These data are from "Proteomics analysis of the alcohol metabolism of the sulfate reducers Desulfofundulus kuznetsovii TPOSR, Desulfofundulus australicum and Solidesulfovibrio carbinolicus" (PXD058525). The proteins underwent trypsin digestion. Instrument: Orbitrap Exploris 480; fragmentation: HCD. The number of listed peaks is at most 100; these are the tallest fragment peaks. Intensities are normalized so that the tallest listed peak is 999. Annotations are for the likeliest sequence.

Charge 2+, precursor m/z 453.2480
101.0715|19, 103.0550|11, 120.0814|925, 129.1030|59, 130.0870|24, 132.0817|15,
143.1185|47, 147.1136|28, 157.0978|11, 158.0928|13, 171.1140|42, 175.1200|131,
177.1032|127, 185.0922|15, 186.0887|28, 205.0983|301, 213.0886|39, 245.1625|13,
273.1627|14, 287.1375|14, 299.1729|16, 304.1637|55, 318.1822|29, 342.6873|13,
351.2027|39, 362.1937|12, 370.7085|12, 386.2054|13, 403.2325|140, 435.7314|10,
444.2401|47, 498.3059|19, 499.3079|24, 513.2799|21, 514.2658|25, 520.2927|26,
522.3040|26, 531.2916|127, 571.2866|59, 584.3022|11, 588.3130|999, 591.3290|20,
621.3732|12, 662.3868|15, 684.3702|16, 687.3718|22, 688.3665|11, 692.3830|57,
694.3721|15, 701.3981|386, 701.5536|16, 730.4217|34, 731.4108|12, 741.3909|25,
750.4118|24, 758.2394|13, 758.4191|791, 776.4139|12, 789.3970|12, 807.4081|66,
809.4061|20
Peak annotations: 101.0715 Imm-Q, 120.0814 Imm-F, 143.1185 internal GL-CO, 158.0928 y1-NH3, 171.1140 internal GL, 175.1200 y1, 177.1032 a2, 186.0887 internal GQ, 205.0983 b2, 287.1375 y2-NH3, 299.1729 internal LGQ, 304.1637 y2, 318.1822 b3, 342.6873 y6-NH3++, 351.2027 y6++, 370.7085 y7-H2O++, 386.2054 y3-NH3, 403.2325 y3, 444.2401 precursor-H2O++, 513.2799 y4-H2O, 514.2658 y4-NH3, 531.2916 y4, 571.2866 y5-NH3, 588.3130 y5, 684.3702 y6-NH3, 701.3981 y6, 741.3909 y7-NH3, 758.4191 y7
Leading candidate: FGLGQVER - 0.99
Mods: none
Elemental formula: C40H64N12O12
Matched intensity: 86%
Backbone bonds with an ion: 7 of 7
Order not fixed by the main ion series: none